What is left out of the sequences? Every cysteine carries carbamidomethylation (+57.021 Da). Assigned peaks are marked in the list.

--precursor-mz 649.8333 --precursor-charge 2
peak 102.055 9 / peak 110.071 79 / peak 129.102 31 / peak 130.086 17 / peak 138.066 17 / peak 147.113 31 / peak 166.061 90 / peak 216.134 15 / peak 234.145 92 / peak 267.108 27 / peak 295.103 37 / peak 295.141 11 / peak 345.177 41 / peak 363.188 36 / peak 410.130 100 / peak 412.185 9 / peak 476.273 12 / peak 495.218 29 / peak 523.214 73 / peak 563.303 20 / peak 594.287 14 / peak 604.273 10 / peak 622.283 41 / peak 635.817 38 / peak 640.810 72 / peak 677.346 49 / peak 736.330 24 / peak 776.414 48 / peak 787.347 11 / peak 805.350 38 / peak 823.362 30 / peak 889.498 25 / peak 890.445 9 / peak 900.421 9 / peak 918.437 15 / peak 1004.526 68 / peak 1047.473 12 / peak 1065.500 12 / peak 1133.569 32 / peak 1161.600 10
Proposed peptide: no confident match
Neutral mass: 1297.652 Da

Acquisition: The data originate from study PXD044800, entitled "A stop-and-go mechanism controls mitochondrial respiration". The sample was taken from Saccharomyces cerevisiae. Sample details: material: mitochondria. The digest was prepared with trypsin. Acquisition instrument: Orbitrap Exploris 480.